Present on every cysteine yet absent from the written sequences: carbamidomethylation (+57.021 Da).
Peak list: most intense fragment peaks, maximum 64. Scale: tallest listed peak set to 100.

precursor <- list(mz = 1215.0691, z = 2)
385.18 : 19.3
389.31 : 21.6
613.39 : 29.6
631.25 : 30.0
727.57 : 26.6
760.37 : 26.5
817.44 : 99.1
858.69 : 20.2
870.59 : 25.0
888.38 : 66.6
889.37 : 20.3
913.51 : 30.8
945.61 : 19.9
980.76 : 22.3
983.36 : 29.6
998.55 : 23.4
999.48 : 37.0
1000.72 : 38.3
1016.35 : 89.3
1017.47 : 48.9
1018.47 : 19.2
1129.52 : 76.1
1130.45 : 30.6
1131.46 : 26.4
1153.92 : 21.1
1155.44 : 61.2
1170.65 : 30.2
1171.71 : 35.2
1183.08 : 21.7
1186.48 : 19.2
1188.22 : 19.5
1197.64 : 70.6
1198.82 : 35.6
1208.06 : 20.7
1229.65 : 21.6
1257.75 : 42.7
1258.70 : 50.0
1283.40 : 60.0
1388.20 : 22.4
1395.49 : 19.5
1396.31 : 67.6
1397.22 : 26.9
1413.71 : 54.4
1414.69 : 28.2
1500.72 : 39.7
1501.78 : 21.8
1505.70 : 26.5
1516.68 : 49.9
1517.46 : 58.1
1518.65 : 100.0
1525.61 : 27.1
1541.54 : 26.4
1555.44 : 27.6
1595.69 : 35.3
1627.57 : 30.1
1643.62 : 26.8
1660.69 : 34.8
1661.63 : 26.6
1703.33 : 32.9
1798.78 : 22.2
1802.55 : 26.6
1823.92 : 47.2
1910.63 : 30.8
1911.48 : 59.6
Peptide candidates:
1) QQVYSYCNEQLQAGEEIELK (prob. 99%)
Calculated monoisotopic mass: 2428.1217 Da | Error: +0.8 ppm | Matched intensity: 44% | Bond coverage: 12 of 19 | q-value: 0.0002 | Protein: Nucleoid-associated protein YejK (yejK, P33920) | Location: 224-243 | Taxon: Escherichia coli | Precursor neutral mass: 2428.124 Da
Identified fragments:
385.18 : 19.3 = n/a
389.31 : 21.6 = y3
613.39 : 29.6 = y5-H2O
631.25 : 30.0 = y5
727.57 : 26.6 = n/a
760.37 : 26.5 = y6
817.44 : 99.1 = y7
858.69 : 20.2 = n/a
870.59 : 25.0 = n/a
888.38 : 66.6 = y8
889.37 : 20.3 = y8 13C
913.51 : 30.8 = n/a
945.61 : 19.9 = n/a
980.76 : 22.3 = n/a
983.36 : 29.6 = n/a
998.55 : 23.4 = y9-H2O
999.48 : 37.0 = n/a
1000.72 : 38.3 = n/a
1016.35 : 89.3 = y9
1017.47 : 48.9 = y9 13C
1018.47 : 19.2 = n/a
1129.52 : 76.1 = y10
1130.45 : 30.6 = y10 13C
1131.46 : 26.4 = n/a
1153.92 : 21.1 = n/a
1155.44 : 61.2 = b9-NH3
1170.65 : 30.2 = n/a
1171.71 : 35.2 = n/a
1183.08 : 21.7 = n/a
1186.48 : 19.2 = n/a
1188.22 : 19.5 = n/a
1197.64 : 70.6 = n/a
1198.82 : 35.6 = n/a
1208.06 : 20.7 = n/a
1229.65 : 21.6 = n/a
1257.75 : 42.7 = y11
1258.70 : 50.0 = n/a
1283.40 : 60.0 = n/a
1388.20 : 22.4 = n/a
1395.49 : 19.5 = b11-H2O
1396.31 : 67.6 = n/a
1397.22 : 26.9 = n/a
1413.71 : 54.4 = b11
1414.69 : 28.2 = b11 13C
1500.72 : 39.7 = y13
1501.78 : 21.8 = y13 13C
1505.70 : 26.5 = n/a
1516.68 : 49.9 = n/a
1517.46 : 58.1 = n/a
1518.65 : 100.0 = n/a
1525.61 : 27.1 = n/a
1541.54 : 26.4 = b12
1555.44 : 27.6 = n/a
1595.69 : 35.3 = n/a
1627.57 : 30.1 = n/a
1643.62 : 26.8 = y14-NH3
1660.69 : 34.8 = y14
1661.63 : 26.6 = y14 13C
1703.33 : 32.9 = n/a
1798.78 : 22.2 = b15
1802.55 : 26.6 = n/a
1823.92 : 47.2 = y15
1910.63 : 30.8 = y16
1911.48 : 59.6 = n/a

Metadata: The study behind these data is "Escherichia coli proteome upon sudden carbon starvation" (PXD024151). Organism of origin: Escherichia coli. The digest was prepared with trypsin. Instrument = LTQ Orbitrap Elite; fragmentation = CID. Fragment tolerance: 0.5 m/z.